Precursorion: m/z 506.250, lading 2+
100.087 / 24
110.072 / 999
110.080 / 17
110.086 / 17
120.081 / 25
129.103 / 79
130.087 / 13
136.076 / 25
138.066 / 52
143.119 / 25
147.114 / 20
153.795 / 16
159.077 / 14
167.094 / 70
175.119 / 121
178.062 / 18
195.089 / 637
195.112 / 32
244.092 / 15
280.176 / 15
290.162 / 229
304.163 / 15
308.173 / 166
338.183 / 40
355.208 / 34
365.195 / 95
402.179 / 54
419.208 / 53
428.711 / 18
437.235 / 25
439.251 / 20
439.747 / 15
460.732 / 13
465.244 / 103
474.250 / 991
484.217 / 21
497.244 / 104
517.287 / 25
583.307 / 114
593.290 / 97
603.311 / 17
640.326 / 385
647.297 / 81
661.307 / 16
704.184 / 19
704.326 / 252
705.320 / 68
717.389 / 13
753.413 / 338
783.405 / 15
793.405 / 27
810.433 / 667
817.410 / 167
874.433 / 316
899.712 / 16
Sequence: HGLGPMPM(ox)R 99%
Modified residues: oxidation on M8 | Molecular formula: C42H70N14O11S2 | Theoretical neutral mass: 1010.4790 Da | Explained intensity: 87% | Bond coverage: 6 of 8 | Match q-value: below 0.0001 | Neutral mass: 1010.485 Da
Fragment assignments: 175.119 = y1, 419.208 = y3, 647.297 = y5, 704.326 = y6, 817.410 = y7, 874.433 = y8, 195.089 = b2, 308.173 = b3, 365.195 = b4, 593.290 = b6, 355.208 = y3-CH4SO, 402.179 = y3-NH3, 583.307 = y5-CH4SO, 640.326 = y6-CH4SO, 753.413 = y7-CH4SO, 810.433 = y8-CH4SO, 290.162 = b3-H2O, 167.094 = a2, 280.176 = a3, 474.250 = precursor-CH4SO++, 497.244 = precursor-H2O++, 110.072 = Imm-H

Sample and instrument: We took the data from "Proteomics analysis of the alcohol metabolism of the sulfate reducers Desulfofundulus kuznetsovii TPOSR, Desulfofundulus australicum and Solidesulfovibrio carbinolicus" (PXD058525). The sample: material: cells; genotype: wild type; treatment: electron donor: methanol; dose: 20 mM; medium: sulfate basal medium with cobalt and vitamin B12; time: mid-exponential phase. Protein cleavage by trypsin. Spectra were acquired by HCD fragmentation; the instrument was Orbitrap Exploris 480.